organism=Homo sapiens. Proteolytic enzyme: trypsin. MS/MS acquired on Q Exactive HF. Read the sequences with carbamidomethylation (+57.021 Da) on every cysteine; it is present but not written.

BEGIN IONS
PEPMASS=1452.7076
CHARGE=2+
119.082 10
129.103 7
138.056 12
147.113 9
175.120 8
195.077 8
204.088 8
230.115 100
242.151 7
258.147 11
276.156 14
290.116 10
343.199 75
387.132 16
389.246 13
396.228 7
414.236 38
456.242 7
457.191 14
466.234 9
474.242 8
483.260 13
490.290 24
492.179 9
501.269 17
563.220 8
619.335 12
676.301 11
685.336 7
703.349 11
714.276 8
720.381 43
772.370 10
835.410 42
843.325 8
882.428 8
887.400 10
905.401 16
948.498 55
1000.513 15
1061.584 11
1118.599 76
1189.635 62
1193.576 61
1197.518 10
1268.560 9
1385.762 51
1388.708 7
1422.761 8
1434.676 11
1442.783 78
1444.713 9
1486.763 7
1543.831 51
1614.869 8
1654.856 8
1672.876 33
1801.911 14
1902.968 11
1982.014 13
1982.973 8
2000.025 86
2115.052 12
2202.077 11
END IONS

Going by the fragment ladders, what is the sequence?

The precursor, m/z 1452.7076 with charge state 2+, has neutral mass 2903.401 Da.

The y series goes from the C-terminus, and its starting value is water plus a proton (19.018):
y1 147.113: +128.095 = K
y2 276.156: +129.043 = E
y3 389.246: +113.090 = L/I
y4 490.290: +101.044 = T
y5 619.335: +129.045 = E
y6 720.381: +101.046 = T
y7 835.410: +115.029 = D
y8 948.498: +113.088 = L/I
y9 1061.584: +113.086 = L/I
y10 1118.599: +57.015 = G
y11 1189.635: +71.036 = A
y13 1385.762: +196.127 = possibly P + V (order not shown)
y14 1442.783: +57.021 = G
y15 1543.831: +101.048 = T
y16 1672.876: +129.045 = E
y17 1801.911: +129.035 = E
y18 1902.968: +101.057 = T
y19 2000.025: +97.057 = P
y20 2115.052: +115.027 = D
y21 2202.077: +87.025 = S
Mass difference, last y ion to MH+: 702.33 = an unread stretch

Here is the b series, read from the N-terminus and starting from a proton (1.007):
b2 230.115: +229.108 = possibly Q + T (order not shown)
b3 343.199: +113.084 = L/I
b4 414.236: +71.037 = A
b5 501.269: +87.033 = S
b 703.349: +202.080 = possibly A + M, or T + T (order not shown)
b 905.401: +202.052 = possibly D + S (order not shown)

Sequence with mass gaps: [229.108 Da]LAS[202.080 Da]SDPTEETG[196.127 Da]AGLLDTETLEK. Read L as L or I.

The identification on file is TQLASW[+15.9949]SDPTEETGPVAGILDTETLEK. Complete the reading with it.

TQ weighs 229.106, for the gap of 229.108.
W[+15.9949] weighs 202.074, for the gap of 202.080.
PV weighs 196.121, for the gap of 196.127.
Peptide mass: 2903.392 Da (calculated).

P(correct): 0.90
Identified fragments:
y1 147.113
y2 276.156
y3 389.246
y4 490.290
y5 619.335
y6 720.381
y7 835.410
y8 948.498
y9 1061.584
y10 1118.599
y11 1189.635
y13 1385.762
y14 1442.783
y15 1543.831
y16 1672.876
y17 1801.911
y18 1902.968
y19 2000.025
y19 2+ 1000.513
y20 2115.052
y21 2202.077
b2 230.115
b3 343.199
b4 414.236
b5 501.269
b6 703.349
b8 905.401
y1-H2O 129.103
y2-H2O 258.147
y16-H2O 1654.856
y19-H2O 1982.014
y19-NH3 1982.973
y22-H2O 2+ 1193.576
b4-H2O 396.228
b5-H2O 483.260
b6-H2O 685.336
b7-H2O 772.370
b8-H2O 887.400
internal QL 242.151
internal SW[+15.9949] 290.116
internal SW[+15.9949]SD 492.179